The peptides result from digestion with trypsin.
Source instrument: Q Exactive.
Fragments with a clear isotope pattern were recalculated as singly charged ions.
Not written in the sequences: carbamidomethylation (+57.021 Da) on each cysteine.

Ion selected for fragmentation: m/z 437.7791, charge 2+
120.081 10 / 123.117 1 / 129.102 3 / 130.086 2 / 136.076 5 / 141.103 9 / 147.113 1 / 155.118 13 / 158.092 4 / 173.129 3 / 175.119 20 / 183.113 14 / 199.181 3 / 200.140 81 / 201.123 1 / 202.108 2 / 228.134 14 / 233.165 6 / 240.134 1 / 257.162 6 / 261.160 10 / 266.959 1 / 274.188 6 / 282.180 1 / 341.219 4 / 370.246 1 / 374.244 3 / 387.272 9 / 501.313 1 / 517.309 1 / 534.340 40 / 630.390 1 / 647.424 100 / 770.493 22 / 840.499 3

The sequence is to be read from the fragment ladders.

From precursor m/z 437.7791 and charge 2+, the neutral mass comes to 873.544 Da.

y series read C-terminus first; origin at water plus a proton (19.018):
y1 175.119: +156.101 = R
y2 274.188: +99.069 = V
y3 387.272: +113.084 = L/I
y4 534.340: +147.068 = F
y5 647.424: +113.084 = L/I
What is left from the last y ion to MH+: 227.13 = a gap consistent with A + R, or L/I + N, or Q + V

In the b series, reading runs from the N-terminus and begins at a proton (1.007):
b2 228.134: +227.127 = a gap consistent with A + R, or L/I + N, or Q + V
b3 341.219: +113.085 = L/I

Partial sequence: (227.127 Da)LFLVR. Each L may be isoleucine.

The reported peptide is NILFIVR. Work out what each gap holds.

227.127: NI, 227.127 by calculation
The whole peptide comes to 873.544 Da, against 873.544 measured.

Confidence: very strong
Annotated peaks: 175.119 y1, 274.188 y2, 387.272 y3, 534.340 y4, 647.424 y5, 228.134 b2, 341.219 b3, 158.092 y1-NH3, 257.162 y2-NH3, 370.246 y3-NH3, 517.309 y4-NH3, 200.140 a2, 233.165 int LF-CO, 261.160 int LF, 374.244 int ILF, 120.081 immonium F